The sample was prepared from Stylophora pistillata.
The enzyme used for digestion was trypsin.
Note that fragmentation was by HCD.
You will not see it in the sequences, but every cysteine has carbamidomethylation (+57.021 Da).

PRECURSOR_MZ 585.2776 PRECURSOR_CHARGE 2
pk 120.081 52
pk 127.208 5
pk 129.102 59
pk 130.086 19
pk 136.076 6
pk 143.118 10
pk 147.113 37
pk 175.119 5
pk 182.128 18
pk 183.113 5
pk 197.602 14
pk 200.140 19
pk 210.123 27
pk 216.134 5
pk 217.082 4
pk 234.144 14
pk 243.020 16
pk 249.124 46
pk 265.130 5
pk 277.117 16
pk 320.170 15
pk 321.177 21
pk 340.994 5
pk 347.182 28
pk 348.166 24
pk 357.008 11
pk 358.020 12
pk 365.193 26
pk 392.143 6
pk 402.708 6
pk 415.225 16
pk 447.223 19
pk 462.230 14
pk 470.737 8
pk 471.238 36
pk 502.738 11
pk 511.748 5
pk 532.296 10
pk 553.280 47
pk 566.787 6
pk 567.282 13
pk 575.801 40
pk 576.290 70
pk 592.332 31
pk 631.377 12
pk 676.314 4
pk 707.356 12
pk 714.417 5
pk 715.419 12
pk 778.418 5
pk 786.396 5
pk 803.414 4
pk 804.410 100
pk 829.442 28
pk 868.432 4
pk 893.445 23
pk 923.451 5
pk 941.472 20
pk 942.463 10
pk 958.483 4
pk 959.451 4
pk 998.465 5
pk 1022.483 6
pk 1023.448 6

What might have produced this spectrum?
FEDM(ox)KENLK
Certainty: very high

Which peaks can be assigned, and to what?
ion	m/z
immonium F	120.08
y1-H2O+	129.10
y1-NH3+	130.09
y1+	147.11
a2+	249.12
b2+	277.12
b3+	392.14
y7-CH4SO++	415.23
y7++	447.22
y8-H2O++	502.74
y8++	511.75
precursor-CH4SO++	553.28
y5+	631.38
y6-CH4SO+	714.42
y6+	778.42
y7-CH4SO+	829.44
y7+	893.45
y8-CH4SO+	958.48
b8-CH4SO+	959.45
y8+	1022.48
b8+	1023.45
Likely co-fragmented peptide: QVHPDTGISSK/2 at m/z 584.80, with y2+ 234.14, y3+ 321.18, b3+ 365.19, y6+ 592.33, y7+ 707.36, y8+ 804.41, y9+ 941.47